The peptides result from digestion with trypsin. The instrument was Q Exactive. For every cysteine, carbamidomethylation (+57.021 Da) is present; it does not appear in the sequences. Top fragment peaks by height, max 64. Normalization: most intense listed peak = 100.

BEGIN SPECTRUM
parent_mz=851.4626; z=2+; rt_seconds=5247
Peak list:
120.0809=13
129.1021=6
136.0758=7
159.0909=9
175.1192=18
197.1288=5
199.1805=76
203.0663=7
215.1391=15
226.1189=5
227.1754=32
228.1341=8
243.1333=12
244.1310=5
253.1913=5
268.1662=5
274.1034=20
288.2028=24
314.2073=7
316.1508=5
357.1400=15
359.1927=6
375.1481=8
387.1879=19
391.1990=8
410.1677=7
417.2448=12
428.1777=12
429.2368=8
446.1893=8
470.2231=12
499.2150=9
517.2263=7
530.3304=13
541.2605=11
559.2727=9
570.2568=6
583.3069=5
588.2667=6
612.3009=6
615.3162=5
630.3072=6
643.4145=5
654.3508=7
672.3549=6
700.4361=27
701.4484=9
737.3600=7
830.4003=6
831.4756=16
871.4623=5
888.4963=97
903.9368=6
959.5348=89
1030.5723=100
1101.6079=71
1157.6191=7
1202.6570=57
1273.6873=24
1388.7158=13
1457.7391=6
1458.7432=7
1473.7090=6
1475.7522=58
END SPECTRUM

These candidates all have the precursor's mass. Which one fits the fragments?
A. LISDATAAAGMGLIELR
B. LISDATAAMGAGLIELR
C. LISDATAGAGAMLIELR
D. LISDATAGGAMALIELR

Select A (LISDATAAAGMGLIELR).

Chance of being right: 0.99
Fragment annotation:
| m/z | ion |
|---|---|
| 1030.5723 | y10 |
| 888.4963 | y8 |
| 959.5348 | y9 |
| 199.1805 | a2 |
| 1101.6079 | y11 |
| 1475.7522 | y15 |
| 1202.6570 | y12 |
| 227.1754 | b2 |
| 700.4361 | y6 |
| 288.2028 | y2 |
| 1273.6873 | y13 |
| 274.1034 | SDA internal |
| 387.1879 | ISDA internal |
| 175.1192 | y1 |
| 831.4756 | y7 |
| 215.1391 | IE-CO internal |
| 530.3304 | y4 |
| 1388.7158 | y14 |
| 417.2448 | y3 |
| 243.1333 | IE internal |
| 375.1481 | SDAT internal |
| 429.2368 | b4 |
| 203.0663 | SD internal |
| 1458.7432 | y15-H2O iso1 |
| 314.2073 | b3 |
| 654.3508 | b7-H2O |
| 1457.7391 | y15-H2O |
| 672.3549 | b7 |
| 643.4145 | y5 |
| 226.1189 | ATA-H2O internal |
| 316.1508 | ISD internal |
| 244.1310 | ATA internal |
| 583.3069 | b6-H2O |